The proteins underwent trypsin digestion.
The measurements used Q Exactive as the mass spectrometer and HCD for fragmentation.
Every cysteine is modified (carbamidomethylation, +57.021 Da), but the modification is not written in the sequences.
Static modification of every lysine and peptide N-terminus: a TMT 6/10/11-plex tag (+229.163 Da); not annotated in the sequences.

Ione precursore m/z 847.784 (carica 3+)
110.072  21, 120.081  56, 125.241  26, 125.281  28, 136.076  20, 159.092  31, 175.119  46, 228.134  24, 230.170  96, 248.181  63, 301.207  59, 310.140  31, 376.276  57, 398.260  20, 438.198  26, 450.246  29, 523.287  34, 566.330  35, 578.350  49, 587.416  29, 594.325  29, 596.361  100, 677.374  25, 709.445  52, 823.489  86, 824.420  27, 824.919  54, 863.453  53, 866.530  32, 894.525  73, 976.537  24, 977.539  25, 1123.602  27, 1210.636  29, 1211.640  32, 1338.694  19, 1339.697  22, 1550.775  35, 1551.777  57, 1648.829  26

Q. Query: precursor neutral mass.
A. The calculation (m/z − 1.00728) × 3 returns 2540.330 Da.

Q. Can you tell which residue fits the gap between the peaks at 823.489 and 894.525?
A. The step is 71.036; alanine (A) has residue mass 71.037 and matches it.

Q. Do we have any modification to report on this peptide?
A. No.

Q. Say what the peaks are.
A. 175.119 = y1 +R, 450.246 = y3 +FQ, 677.374 = y5 +NI, 863.453 = y6 +W, 976.537 = y7 +L, 1123.602 = y8 +F, 1210.636 = y9 +S, 1338.694 = y10 +Q, 1550.775 = y12 +PD, 824.420 = y13(2+) +P, 301.207 = b1 +A, 398.260 = b2 +P, 596.361 = b4 +PT, 709.445 = b5 +I, 823.489 = b6 +N, 894.525 = b7 +A, 578.350 = b4-H2O, 866.530 = a7, 228.134 = internal-IN, 310.140 = internal-PPD, 438.198 = internal-PPDQ, 523.287 = internal-PPTIN, 594.325 = internal-PPTINA, 120.081 = imm. F, 159.092 = imm. W, 230.170 = intact tag, 977.539 = y7 M+1, 1211.640 = y9 M+1, 1339.697 = y10 M+1, 1551.777 = y12 M+1

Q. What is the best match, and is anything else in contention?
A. APPTINAPPDQSFLWNIFQR (confidence 99%)

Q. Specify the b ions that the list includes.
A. b1, b2, b4, b5, b6 and b7.

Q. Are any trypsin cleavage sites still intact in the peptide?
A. No.